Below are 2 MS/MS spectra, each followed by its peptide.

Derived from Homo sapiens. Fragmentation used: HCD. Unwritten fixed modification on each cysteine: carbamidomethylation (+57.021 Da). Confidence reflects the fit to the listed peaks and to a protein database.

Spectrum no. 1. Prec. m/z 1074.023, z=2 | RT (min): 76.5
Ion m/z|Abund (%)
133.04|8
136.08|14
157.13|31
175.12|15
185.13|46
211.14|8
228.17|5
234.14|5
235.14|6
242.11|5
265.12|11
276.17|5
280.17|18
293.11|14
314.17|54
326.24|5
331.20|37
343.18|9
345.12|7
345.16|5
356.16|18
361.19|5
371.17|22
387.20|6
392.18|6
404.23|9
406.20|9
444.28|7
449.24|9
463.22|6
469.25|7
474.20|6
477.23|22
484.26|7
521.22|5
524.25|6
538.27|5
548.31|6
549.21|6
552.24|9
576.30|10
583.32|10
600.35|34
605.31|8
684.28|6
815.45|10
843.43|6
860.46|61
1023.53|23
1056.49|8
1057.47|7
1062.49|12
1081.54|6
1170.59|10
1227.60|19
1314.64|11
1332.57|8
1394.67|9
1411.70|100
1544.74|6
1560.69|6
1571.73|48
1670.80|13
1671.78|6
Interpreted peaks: [(133.04, "immonium C(cam)"), (136.08, "immonium Y"), (157.13, "a2"), (175.12, "y1"), (185.13, "b2"), (242.11, "internal PSG"), (265.12, "internal EY-CO"), (276.17, "y2"), (293.11, "internal EY"), (314.17, "b3"), (345.12, "internal CPS"), (387.20, "y3-NH3"), (392.18, "internal EYV"), (404.23, "y3"), (406.20, "internal LEY"), (449.24, "a4"), (477.23, "b4"), (548.31, "a5"), (552.24, "internal PSGFY"), (576.30, "b5"), (583.32, "y5-NH3"), (600.35, "y5"), (843.43, "y7-NH3"), (860.46, "y7"), (1023.53, "y8"), (1170.59, "y9"), (1227.60, "y10"), (1314.64, "y11"), (1394.67, "y12-NH3"), (1411.70, "y12"), (1571.73, "y13"), (1670.80, "y14")]
Best hit: ALEYVCPSGFYPYPVQTR
Chance of being right: 99%
Matched intensity: 70%; Backbone bonds with an ion: 14 of 17; From protein: Complement factor B (CFB, P00751); Residues the ladder does not order: A1-L2, P12-Y13, P14-V15

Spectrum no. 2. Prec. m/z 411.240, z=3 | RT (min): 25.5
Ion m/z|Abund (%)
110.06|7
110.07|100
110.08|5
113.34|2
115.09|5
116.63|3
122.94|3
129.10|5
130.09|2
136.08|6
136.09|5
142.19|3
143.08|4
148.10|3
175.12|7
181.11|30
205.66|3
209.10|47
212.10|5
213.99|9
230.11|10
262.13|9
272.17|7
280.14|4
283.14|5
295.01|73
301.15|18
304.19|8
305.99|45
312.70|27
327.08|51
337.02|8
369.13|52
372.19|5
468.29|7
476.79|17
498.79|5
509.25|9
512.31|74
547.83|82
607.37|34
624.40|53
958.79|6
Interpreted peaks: [(110.07, "immonium H"), (115.09, "internal AA-CO"), (143.08, "internal AA"), (175.12, "y1"), (181.11, "a2"), (209.10, "b2"), (212.10, "internal AAS-H2O"), (230.11, "internal AAS"), (262.13, "b3-H2O"), (272.17, "y2"), (280.14, "b3"), (301.15, "internal AASA"), (304.19, "y5-NH3^2+"), (312.70, "y5^2+"), (476.79, "y9^2+"), (509.25, "b6"), (512.31, "y10^2+"), (547.83, "y11^2+"), (607.37, "y5-NH3"), (624.40, "y5")]
Best hit: HAASAAVPVRPR
Chance of being right: 99%
Matched intensity: 64%; Backbone bonds with an ion: 7 of 11; From protein: Cyclin-I2 (CCNI2, Q6ZMN8); Residues the ladder does not order: S4-A6, P8-R10